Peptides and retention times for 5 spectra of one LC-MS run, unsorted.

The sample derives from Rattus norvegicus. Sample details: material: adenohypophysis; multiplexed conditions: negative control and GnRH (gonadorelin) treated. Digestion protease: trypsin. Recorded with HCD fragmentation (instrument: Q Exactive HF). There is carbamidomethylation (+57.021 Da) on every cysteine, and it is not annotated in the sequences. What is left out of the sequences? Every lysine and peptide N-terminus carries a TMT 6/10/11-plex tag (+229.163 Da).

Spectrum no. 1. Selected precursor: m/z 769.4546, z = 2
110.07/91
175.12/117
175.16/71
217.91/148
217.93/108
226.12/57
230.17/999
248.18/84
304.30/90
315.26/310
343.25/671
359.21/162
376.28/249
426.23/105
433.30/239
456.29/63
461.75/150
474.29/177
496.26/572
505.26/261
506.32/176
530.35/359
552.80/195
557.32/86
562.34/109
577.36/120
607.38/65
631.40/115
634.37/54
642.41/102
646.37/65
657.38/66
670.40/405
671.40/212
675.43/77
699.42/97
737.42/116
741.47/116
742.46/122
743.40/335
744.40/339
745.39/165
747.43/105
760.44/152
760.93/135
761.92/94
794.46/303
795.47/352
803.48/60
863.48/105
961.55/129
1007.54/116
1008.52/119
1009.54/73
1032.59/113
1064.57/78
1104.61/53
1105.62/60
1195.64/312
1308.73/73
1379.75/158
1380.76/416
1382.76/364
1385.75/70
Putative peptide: IYAGTGALEGK [0.99]
Fragment annotation: 230.17 = intact tag, 315.26 = a1, 343.25 = b1, 376.28 = y1, 433.30 = y2, 506.32 = b2, 562.34 = y3, 577.36 = b3, 634.37 = b4, 675.43 = y4, 760.44 = p-H2O++, 760.93 = p-NH3++, 803.48 = y6, 863.48 = b7, 961.55 = y8, 1032.59 = y9, 1105.62 = b9, 1195.64 = y10
RT: 36.2 min

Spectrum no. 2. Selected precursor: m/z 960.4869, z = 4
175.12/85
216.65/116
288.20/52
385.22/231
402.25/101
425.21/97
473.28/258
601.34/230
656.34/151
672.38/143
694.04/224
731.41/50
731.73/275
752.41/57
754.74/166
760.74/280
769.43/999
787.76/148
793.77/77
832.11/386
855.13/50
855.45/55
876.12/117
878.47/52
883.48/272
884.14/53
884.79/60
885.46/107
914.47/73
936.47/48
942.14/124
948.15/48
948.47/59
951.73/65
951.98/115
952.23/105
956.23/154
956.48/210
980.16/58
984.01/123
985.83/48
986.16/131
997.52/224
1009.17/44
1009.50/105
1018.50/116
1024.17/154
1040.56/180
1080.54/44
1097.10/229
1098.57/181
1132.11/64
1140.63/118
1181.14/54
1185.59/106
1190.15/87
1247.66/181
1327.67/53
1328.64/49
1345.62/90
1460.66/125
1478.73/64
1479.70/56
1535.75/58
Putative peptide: MKGQCEKCQEILSVDCSTNNPAQANLR [0.99]
Fragment annotation: 175.12 = y1, 288.20 = y2, 385.22 = y7++, 402.25 = y3, 473.28 = y4, 601.34 = y5, 656.34 = b10+++, 672.38 = y6, 694.04 = b11+++, 731.73 = b12+++, 752.41 = y7-NH3, 760.74 = b13+++, 769.43 = y7, 793.77 = b14+++, 832.11 = b15+++, 883.48 = y8, 885.46 = b16+++, 914.47 = b17+++, 948.15 = b18+++, 956.23 = p-NH3++++, 956.48 = p-NH3++++ isotope, 984.01 = b10++, 986.16 = b19+++, 997.52 = y9, 1024.17 = b20+++, 1040.56 = b11++, 1097.10 = b12++, 1098.57 = y10, 1132.11 = b13-NH3++, 1140.63 = b13++, 1181.14 = b14-H2O++, 1185.59 = y11, 1190.15 = b14++, 1247.66 = b15++, 1327.67 = b16++, 1345.62 = y12, 1460.66 = y13, 1478.73 = b19++, 1535.75 = b20++
RT: 33.4 min

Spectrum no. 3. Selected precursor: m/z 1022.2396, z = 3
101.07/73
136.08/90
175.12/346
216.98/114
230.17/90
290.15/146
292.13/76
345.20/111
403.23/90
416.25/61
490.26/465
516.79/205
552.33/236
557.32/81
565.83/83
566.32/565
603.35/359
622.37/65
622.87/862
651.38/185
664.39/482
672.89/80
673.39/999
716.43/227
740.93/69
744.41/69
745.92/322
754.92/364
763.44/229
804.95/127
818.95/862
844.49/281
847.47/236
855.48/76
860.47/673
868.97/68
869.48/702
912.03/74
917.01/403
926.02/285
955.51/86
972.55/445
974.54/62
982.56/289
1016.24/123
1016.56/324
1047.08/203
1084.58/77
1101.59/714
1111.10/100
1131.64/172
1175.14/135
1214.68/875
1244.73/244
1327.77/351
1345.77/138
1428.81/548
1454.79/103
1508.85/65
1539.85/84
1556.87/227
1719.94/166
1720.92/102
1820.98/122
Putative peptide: DKENSVLTYQTILEQQILSIDR [0.99]
Fragment annotation: 101.07 = Q immonium, 136.08 = Y immonium, 175.12 = y1, 230.17 = intact tag, 290.15 = y2, 292.13 = internal-YQ, 345.20 = b1, 403.23 = y3, 416.25 = b3++, 490.26 = y4, 516.79 = b5++, 557.32 = b6-H2O++, 566.32 = b6++, 603.35 = y5, 622.87 = b7++, 664.39 = y11++, 673.39 = b8++, 716.43 = y6, 745.92 = b9-H2O++, 754.92 = b9++, 818.95 = b10++, 844.49 = y7, 860.47 = y14++, 869.48 = b11++, 917.01 = b12-H2O++, 926.02 = b12++, 955.51 = y8-NH3, 972.55 = y8, 982.56 = b13++, 1016.24 = p-H2O+++, 1016.56 = p-NH3+++, 1047.08 = b14++, 1101.59 = y9, 1111.10 = b15++, 1131.64 = b6, 1175.14 = b16++, 1214.68 = y10, 1244.73 = b7, 1327.77 = y11, 1345.77 = b8, 1428.81 = y12, 1508.85 = b9, 1539.85 = y13-NH3, 1556.87 = y13, 1719.94 = y14, 1720.92 = b11-NH3, 1820.98 = y15
RT: 51.6 min

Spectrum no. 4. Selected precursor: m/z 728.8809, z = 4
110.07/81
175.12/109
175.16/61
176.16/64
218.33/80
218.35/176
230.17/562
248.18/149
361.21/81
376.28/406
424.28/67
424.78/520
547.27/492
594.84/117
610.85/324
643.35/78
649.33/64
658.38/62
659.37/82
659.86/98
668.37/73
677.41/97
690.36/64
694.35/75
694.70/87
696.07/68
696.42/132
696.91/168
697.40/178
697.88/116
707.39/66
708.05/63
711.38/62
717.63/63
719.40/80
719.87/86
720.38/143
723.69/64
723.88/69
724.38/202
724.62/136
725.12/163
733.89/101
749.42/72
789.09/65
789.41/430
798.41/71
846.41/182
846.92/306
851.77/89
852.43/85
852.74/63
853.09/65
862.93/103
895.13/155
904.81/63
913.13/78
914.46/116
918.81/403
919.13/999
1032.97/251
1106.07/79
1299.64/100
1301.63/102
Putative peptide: MADFHKEEMDEQDKDK [0.99]
Fragment annotation: 110.07 = H immonium, 230.17 = intact tag, 361.21 = b1, 376.28 = y1, 424.78 = y3++, 547.27 = b3, 594.84 = b6++, 610.85 = y6++, 659.86 = y7-NH3++, 668.37 = y7++, 694.35 = b4, 694.70 = y11+++, 723.88 = b8++, 724.38 = p-H2O++++, 724.62 = p-NH3++++, 733.89 = y8++, 789.41 = y13+++, 798.41 = y9++, 846.41 = b15+++, 846.92 = b10++, 862.93 = y10++, 1032.97 = b13++
RT: 27.6 min

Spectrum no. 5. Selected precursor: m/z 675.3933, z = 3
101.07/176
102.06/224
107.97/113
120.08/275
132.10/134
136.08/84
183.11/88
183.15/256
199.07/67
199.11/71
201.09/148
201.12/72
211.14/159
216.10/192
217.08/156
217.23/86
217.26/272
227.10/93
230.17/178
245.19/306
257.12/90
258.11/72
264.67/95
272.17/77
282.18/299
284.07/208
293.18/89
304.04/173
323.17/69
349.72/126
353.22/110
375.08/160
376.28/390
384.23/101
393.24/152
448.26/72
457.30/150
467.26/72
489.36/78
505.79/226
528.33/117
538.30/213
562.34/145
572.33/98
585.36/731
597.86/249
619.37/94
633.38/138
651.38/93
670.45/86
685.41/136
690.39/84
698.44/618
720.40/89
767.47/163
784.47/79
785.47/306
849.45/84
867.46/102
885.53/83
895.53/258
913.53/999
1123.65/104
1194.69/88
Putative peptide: VQAGLSQPLAAGGAISELL [0.99]
Fragment annotation: 101.07 = Q immonium, 102.06 = E immonium, 132.10 = y1, 230.17 = intact tag, 245.19 = y2, 257.12 = internal-QAG, 282.18 = internal-PLA, 353.22 = internal-PLAA, 457.30 = b2, 467.26 = internal-PLAAGG, 528.33 = b3, 585.36 = b4, 670.45 = a5, 698.44 = b5, 767.47 = b6-H2O, 785.47 = b6, 895.53 = b7-H2O, 913.53 = b7, 1123.65 = b9, 1194.69 = b10
RT: 55.1 min